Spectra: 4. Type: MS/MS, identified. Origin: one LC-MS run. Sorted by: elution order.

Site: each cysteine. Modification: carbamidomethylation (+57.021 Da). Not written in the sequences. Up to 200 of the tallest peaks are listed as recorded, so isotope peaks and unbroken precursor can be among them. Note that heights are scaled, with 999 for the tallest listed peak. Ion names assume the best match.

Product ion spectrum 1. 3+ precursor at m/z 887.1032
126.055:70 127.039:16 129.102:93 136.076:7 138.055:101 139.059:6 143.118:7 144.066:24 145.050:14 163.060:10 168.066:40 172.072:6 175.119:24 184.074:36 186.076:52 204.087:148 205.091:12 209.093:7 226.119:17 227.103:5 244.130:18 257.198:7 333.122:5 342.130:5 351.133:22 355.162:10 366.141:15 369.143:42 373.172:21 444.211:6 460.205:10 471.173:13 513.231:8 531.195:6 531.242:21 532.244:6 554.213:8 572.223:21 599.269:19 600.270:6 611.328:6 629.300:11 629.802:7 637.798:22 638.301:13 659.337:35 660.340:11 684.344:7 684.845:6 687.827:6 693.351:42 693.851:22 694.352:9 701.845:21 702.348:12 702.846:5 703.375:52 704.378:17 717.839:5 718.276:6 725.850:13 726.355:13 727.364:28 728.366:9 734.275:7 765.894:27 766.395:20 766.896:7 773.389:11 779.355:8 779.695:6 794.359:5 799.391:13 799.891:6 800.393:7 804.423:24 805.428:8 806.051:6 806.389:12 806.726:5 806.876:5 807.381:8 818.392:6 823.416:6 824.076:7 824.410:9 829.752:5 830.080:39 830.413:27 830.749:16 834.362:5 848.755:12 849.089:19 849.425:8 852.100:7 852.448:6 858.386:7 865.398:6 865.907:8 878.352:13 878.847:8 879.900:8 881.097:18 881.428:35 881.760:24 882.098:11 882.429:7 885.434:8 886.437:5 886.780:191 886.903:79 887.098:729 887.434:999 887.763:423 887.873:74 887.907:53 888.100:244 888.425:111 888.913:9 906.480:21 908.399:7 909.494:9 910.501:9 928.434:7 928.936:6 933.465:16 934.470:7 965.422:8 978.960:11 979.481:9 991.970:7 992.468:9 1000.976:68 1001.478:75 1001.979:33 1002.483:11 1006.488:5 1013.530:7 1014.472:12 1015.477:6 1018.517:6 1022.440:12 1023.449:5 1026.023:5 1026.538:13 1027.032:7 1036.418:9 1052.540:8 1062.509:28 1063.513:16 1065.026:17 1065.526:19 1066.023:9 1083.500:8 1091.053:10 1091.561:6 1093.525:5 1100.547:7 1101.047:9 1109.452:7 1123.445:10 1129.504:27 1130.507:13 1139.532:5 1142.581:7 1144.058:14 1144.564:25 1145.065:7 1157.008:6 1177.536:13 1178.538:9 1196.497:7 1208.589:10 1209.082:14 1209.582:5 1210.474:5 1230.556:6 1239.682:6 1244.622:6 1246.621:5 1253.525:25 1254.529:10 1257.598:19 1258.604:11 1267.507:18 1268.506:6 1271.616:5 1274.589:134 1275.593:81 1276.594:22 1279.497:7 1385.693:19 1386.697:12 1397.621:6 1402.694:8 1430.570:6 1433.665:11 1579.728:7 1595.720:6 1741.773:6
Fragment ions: 175.119 y1 | 226.119 b2-H2O | 227.103 b2-NH3 | 244.130 b2 | 257.198 int. KK | 342.130 int. PDE | 355.162 b3-H2O | 373.172 b3 | 460.205 b4 | 471.173 int. PEED | 513.231 b5-H2O | 531.242 b5 | 532.244 b5 M+1 | 572.223 int. PDEET | 599.269 int. PEEDK | 600.270 int. PEEDK M+1 | 629.300 b11^2 | 629.802 b11^2 M+1 | 637.798 y12^2 | 638.301 y12^2 M+1 | 659.337 b6 | 660.340 b6 M+1 | 684.344 b12-H2O^2 | 684.845 b12-H2O^2 M+1 | 693.351 b12^2 | 693.851 b12^2 M+1 | 694.352 b12^2 M+2 | 701.845 y13^2 | 702.348 y13^2 M+1 | 702.846 y13^2 M+2 | 703.375 y7 | 704.378 y7 M+1 | 727.364 int. PEEDKK | 728.366 int. PEEDKK M+1 | 765.894 y14^2 | 766.395 y14^2 M+1 | 766.896 y14^2 M+2 | 799.391 b14^2 | 799.891 b14^2 M+1 | 800.393 b14^2 M+2 | 804.423 y8 | 805.428 y8 M+1 | 806.051 y22^3 | 806.389 y22^3 M+1 | 806.726 y22^3 M+2 | 848.755 y23^3 | 849.089 y23^3 M+1 | 849.425 y23^3 M+2 | 881.097 prec-H2O^3 | 881.428 prec-NH3^3 | 881.760 prec-NH3^3 M+1 | 882.098 prec-NH3^3 M+2 | 882.429 prec-NH3^3 M+3 | 885.434 b8 | 886.437 b8 M+1 | 887.098 prec^3 | 887.434 prec^3 M+1 | 887.763 prec^3 M+2 | 888.100 prec^3 M+3 | 928.434 b16^2 | 928.936 b16^2 M+1 | 933.465 y9 | 934.470 y9 M+1 | 978.960 b17^2 | 991.970 y18-H2O^2 | 992.468 y18-H2O^2 M+1 | 1000.976 y18^2 | 1001.478 y18^2 M+1 | 1001.979 y18^2 M+2 | 1002.483 y18^2 M+3 | 1014.472 b9 | 1015.477 b9 M+1 | 1062.509 y10 | 1063.513 y10 M+1 | 1065.026 y19^2 | 1065.526 y19^2 M+1 | 1066.023 y19^2 M+2 | 1100.547 y20^2 | 1101.047 y20^2 M+1 | 1129.504 b10 | 1130.507 b10 M+1 | 1144.058 y21^2 | 1144.564 y21^2 M+1 | 1145.065 y21^2 M+2 | 1177.536 y11 | 1178.538 y11 M+1 | 1208.589 y22^2 | 1209.082 y22^2 M+1 | 1209.582 y22^2 M+2 | 1257.598 b11 | 1258.604 b11 M+1 | 1274.589 y12 | 1275.593 y12 M+1 | 1276.594 y12 M+2 | 1385.693 b12 | 1386.697 b12 M+1 | 1402.694 y13
Peptide call: DKESAKPEEDKKPDEETPSATATR 0.99
Modified residues: none
Formula: C109H179N31O46

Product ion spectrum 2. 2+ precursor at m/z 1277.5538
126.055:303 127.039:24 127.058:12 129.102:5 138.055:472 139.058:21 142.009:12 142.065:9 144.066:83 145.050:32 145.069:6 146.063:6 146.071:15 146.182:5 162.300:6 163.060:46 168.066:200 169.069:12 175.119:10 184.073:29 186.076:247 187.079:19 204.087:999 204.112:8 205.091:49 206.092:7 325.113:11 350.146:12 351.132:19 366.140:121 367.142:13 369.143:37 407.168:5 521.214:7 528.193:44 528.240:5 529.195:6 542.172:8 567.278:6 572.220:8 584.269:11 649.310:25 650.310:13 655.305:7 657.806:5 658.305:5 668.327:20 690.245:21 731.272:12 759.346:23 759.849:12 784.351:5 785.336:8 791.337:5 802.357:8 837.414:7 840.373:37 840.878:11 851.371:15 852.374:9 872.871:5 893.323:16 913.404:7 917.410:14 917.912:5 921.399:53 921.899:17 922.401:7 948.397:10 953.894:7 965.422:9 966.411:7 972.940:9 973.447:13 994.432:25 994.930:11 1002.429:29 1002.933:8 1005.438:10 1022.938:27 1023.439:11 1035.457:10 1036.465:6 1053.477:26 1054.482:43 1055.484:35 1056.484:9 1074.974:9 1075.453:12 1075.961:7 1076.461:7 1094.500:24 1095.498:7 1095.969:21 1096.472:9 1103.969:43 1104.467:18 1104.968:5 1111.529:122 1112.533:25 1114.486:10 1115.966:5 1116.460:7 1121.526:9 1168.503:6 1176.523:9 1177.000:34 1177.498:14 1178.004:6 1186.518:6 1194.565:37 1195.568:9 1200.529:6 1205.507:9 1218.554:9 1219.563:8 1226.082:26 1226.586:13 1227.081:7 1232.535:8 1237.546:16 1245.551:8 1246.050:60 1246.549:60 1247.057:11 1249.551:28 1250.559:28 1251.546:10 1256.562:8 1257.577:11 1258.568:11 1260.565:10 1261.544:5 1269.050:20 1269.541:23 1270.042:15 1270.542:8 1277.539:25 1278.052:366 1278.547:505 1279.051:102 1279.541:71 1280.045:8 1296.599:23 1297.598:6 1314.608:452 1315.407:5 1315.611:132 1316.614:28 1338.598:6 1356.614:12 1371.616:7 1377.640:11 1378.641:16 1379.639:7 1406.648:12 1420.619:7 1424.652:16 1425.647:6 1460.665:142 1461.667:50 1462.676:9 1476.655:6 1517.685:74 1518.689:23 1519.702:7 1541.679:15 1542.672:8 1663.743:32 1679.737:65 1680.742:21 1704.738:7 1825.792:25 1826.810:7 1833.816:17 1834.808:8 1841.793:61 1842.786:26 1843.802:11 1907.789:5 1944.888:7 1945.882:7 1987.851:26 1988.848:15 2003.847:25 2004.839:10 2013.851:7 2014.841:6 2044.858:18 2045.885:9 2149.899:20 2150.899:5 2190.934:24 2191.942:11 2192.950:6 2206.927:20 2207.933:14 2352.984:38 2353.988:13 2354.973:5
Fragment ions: 175.119 y1 | 521.214 y4 | 649.310 y5 | 650.310 y5 M+1 | 851.371 y7 | 852.374 y7 M+1 | 1232.535 y11-NH3 | 1245.551 prec-CH4SO^2 | 1249.551 y11 | 1250.559 y11 M+1 | 1269.050 prec-NH3^2 | 1269.541 prec-NH3^2 M+1 | 1270.042 prec-NH3^2 M+2 | 1270.542 prec-NH3^2 M+3 | 1338.598 b12-CH4SO | 1377.640 y12 | 1378.641 y12 M+1 | 1379.639 y12 M+2 | 1841.793 b17-CH4SO | 1842.786 b17-CH4SO M+1 | 1843.802 b17-CH4SO M+2
Peptide call: LTEM[Oxidation]CAPENDKPVSDSDKGCER 0.90
Modified residues: oxidation on M4
Formula: C100H164N30O42S3

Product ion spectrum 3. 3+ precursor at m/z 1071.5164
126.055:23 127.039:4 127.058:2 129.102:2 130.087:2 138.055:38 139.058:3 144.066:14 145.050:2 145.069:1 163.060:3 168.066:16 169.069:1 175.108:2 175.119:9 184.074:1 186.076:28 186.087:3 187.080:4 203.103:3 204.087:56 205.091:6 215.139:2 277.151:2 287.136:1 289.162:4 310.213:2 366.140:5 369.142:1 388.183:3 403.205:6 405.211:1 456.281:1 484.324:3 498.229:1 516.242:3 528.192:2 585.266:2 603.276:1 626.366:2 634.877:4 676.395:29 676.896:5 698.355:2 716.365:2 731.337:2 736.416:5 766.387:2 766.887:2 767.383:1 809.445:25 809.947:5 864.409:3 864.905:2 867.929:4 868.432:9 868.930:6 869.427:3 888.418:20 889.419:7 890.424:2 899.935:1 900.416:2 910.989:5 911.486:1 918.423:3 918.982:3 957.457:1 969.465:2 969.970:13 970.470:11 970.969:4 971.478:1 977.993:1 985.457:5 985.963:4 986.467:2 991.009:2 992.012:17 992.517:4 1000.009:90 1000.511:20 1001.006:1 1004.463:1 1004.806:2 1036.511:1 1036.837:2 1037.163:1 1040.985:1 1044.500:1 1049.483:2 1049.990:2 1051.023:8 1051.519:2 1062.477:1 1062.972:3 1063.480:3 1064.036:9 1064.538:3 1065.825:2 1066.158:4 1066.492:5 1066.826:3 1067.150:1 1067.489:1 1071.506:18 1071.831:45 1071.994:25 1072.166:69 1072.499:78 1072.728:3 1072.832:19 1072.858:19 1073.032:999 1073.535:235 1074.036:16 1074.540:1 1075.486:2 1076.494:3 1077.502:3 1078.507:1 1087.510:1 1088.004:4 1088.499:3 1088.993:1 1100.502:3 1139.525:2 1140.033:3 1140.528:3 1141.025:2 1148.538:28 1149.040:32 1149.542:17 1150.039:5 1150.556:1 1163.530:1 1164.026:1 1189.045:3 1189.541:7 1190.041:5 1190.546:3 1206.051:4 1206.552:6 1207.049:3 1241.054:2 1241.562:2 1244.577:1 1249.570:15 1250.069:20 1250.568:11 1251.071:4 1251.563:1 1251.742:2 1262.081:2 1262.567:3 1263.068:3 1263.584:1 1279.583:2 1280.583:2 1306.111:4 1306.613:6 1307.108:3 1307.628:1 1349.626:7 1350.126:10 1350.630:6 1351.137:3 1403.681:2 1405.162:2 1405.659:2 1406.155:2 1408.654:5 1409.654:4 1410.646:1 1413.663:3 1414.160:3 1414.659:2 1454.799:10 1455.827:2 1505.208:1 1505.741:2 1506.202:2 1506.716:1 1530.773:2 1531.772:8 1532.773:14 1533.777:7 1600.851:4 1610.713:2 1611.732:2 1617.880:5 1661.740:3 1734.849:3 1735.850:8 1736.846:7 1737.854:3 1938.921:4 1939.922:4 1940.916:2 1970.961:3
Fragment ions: 175.108 a2 | 175.119 y1 | 203.103 b2 | 289.162 y2 | 388.183 b4 | 403.205 y3 | 498.229 b5-H2O | 516.242 b5 | 585.266 b6-H2O | 603.276 b6 | 698.355 b7-H2O | 716.365 b7 | 890.424 a9 | 900.416 b9-H2O | 918.423 b9 | 1065.825 prec-NH3^3 | 1066.158 prec-NH3^3 M+1 | 1066.492 prec-NH3^3 M+2 | 1066.826 prec-NH3^3 M+3 | 1071.506 prec^3 | 1071.831 prec^3 M+1 | 1072.166 prec^3 M+2 | 1072.499 prec^3 M+3 | 1139.525 y23-NH3^2 | 1140.033 y23-NH3^2 M+1 | 1140.528 y23-NH3^2 M+2 | 1141.025 y23-NH3^2 M+3 | 1163.530 b24^2 | 1164.026 b24^2 M+1 | 1244.577 b12
Peptide call: TTGQQSISDPTQGNAGAANASRPDPTATNNNR 0.90
Modified residues: none
Formula: C126H206N46O53

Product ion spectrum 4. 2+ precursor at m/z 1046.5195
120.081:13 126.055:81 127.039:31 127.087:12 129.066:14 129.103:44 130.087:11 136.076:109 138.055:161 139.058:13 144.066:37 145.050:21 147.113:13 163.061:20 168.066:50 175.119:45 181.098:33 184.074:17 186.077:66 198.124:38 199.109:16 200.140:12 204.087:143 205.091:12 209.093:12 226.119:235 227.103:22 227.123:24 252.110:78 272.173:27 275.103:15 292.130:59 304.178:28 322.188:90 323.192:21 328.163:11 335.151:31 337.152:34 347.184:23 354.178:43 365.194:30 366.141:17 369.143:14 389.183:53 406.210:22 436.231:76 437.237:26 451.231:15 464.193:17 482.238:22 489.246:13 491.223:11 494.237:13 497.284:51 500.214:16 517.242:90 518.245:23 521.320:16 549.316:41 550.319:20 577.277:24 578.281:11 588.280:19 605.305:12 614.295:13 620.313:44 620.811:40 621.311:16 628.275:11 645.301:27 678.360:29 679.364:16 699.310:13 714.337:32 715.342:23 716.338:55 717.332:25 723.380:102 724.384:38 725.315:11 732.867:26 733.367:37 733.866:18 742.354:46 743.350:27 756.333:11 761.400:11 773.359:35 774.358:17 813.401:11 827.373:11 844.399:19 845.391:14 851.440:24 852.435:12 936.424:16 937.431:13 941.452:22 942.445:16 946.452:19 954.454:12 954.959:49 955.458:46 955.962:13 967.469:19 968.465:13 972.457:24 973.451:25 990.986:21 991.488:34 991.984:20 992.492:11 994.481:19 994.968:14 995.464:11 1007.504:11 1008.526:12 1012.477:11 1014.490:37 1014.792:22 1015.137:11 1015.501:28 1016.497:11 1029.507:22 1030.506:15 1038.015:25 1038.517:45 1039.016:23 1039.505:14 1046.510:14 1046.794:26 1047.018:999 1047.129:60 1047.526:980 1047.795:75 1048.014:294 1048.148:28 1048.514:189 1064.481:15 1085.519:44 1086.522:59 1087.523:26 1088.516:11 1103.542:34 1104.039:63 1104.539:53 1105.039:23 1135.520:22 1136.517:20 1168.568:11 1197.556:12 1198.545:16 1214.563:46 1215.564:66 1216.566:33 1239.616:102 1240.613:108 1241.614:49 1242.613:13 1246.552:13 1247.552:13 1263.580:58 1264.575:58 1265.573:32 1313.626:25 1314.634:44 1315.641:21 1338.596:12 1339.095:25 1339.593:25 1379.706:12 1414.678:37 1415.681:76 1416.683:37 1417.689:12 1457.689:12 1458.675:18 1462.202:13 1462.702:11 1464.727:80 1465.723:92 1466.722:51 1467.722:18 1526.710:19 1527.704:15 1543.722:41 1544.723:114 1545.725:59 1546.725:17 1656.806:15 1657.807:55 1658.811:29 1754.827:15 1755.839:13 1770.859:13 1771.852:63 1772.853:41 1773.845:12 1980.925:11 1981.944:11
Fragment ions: 175.119 y1 | 304.178 b3-H2O | 322.188 b3 | 323.192 b3 M+1 | 335.151 y2 | 436.231 b4 | 437.237 b4 M+1 | 464.193 y3 | 521.320 a5 | 549.316 b5 | 550.319 b5 M+1 | 577.277 y4 | 578.281 y4 M+1 | 678.360 b6 | 679.364 b6 M+1 | 714.337 y5 | 715.342 y5 M+1 | 761.400 b7-H2O | 813.401 y6 | 954.454 y16^2 | 1038.015 prec-NH3^2 | 1038.517 prec-NH3^2 M+1 | 1039.016 prec-NH3^2 M+2 | 1085.519 y9 | 1086.522 y9 M+1 | 1087.523 y9 M+2 | 1214.563 y10 | 1215.564 y10 M+1 | 1216.566 y10 M+2 | 1313.626 y11 | 1414.678 y12 | 1543.722 y13 | 1656.806 y14 | 1770.859 y15
Peptide call: ALHNIETVEGTNVHLECR 0.99
Modified residues: only the fixed ones
Formula: C87H142N28O30S

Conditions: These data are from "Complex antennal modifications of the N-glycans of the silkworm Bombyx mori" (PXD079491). Material from Bombyx mori was analysed. Conditions of this sample: extract: HILIC glycopeptide enrichment, trypsin in-solution digest. Peptides were produced with trypsin as the protease. Spectra from Q Exactive HF, fragmentation method HCD.